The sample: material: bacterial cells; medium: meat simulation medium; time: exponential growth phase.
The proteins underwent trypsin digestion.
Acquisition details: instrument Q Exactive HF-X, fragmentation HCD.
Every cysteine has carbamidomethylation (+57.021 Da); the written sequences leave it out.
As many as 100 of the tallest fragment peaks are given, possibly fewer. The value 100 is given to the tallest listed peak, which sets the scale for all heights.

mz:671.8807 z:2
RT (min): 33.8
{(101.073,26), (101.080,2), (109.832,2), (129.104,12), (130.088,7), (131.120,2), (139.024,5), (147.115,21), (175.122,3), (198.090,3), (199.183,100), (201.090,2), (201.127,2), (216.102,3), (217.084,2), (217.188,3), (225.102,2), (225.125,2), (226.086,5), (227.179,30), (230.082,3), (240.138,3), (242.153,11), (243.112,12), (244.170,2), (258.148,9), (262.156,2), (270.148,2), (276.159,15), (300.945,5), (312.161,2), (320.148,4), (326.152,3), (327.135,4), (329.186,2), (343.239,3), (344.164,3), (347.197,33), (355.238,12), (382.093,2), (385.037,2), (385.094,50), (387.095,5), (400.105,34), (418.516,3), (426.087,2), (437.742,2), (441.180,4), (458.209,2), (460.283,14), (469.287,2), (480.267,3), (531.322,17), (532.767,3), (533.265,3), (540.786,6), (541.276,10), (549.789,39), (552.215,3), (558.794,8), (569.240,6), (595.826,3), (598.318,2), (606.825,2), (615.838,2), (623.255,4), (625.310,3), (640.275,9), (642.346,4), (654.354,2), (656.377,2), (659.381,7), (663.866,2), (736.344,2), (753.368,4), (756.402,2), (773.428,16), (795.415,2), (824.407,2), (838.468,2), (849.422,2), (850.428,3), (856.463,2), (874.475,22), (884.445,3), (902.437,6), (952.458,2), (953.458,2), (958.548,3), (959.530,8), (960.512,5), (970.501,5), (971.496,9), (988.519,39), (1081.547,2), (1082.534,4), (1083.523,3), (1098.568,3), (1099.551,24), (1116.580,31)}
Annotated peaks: y1+ +K = 147.115, y2+ +E = 276.159, y3+ +A = 347.197, y4+ +L = 460.283, y5+ +A = 531.322, y6+ +Q = 659.381, y7+ +N = 773.428, y8+ +T = 874.475, y8++ = 437.742, y9+ +N = 988.519, y10+ +Q = 1116.580, y10++ = 558.794, b2+ +LI = 227.179, b3+ +Q = 355.238, b4+ +N = 469.287, y1-H2O+ = 129.104, y1-NH3+ = 130.088, y2-H2O+ = 258.148, y3-H2O+ = 329.186, y7-NH3+ = 756.402, y8-H2O+ = 856.463, y9-H2O+ = 970.501, y9-NH3+ = 971.496, y10-H2O+ = 1098.568, y10-NH3+ = 1099.551, y10-H2O++ = 549.789, y11-NH3++ = 606.825, b7-NH3+ = 795.415, a2+ = 199.183, internal NT-H2O = 198.090, internal AE = 201.090, internal NT = 216.102, internal IQ = 242.153, internal QN = 243.112, internal QNT-H2O = 326.152, internal QNT = 344.164, internal QNTN = 458.209, imm Q = 101.073
Rank 1: LIQNTNQALAEK
ID confidence: 99%
Mods: none
Formula: C57H99N17O20
Bonds covered: 10 of 11